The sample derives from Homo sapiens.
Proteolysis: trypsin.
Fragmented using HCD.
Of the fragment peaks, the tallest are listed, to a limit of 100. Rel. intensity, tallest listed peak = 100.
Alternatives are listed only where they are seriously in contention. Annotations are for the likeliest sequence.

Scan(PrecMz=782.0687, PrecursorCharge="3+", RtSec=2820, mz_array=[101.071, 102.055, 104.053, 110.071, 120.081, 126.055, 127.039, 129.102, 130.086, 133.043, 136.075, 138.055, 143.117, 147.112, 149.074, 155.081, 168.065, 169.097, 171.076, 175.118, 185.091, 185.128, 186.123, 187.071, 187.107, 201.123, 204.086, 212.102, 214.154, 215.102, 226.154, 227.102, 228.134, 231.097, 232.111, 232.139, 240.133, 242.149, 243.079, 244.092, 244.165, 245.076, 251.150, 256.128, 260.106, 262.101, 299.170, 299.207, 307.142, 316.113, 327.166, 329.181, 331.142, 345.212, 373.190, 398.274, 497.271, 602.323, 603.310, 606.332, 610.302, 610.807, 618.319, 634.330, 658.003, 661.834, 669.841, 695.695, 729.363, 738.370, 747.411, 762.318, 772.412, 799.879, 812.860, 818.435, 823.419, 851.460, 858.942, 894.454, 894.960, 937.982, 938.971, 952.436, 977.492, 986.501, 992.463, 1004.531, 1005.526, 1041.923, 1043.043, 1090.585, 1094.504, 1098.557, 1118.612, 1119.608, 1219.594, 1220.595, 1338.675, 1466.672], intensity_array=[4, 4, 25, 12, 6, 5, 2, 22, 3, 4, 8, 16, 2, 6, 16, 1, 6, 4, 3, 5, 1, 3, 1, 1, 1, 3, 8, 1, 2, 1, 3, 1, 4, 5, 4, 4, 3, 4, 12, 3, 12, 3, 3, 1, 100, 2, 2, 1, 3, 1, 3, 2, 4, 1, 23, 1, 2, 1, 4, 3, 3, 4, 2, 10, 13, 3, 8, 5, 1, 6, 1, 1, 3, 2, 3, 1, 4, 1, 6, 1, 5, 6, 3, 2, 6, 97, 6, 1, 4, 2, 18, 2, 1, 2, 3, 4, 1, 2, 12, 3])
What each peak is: 175.118 y1 +R, 232.139 y2 +G, 603.310 y5 +EEL, 818.435 y7 +SK, 1338.675 y12, 669.841 y12++, 738.370 y13++ +H, 823.419 y15++ +GL, 858.942 y16++ +A, 894.454 y17++ +A, 937.982 y18++ +S, 986.501 y19++ +P, 658.003 y19+++, 1043.043 y20++ +L, 695.695 y20+++, 260.106 b2 +MQ, 373.190 b3 +L, 729.363 y13-H2O++, 977.492 y19-H2O++, 1098.557 y21-NH3++, 243.079 b2-NH3, 610.302 b6-H2O, 232.111 a2, 185.091 internal PS, 214.154 internal QL-CO, 242.149 internal QL, 251.150 internal LH, 256.128 internal PSA, 327.166 internal PSAA, 497.271 internal PSAAGL, 101.071 immonium Q, 102.055 immonium E, 104.053 immonium M, 110.071 immonium H
ID: MQLPSAAGLHPTGHQSKEELGR
Assignment confidence: 0.99
Next best: none found
Modified residues: none
Monoisotopic mass: 2343.1754 Da
Mass error: +3.8 ppm
Bonds covered: 12 of 21
Observed mass: 2343.184 Da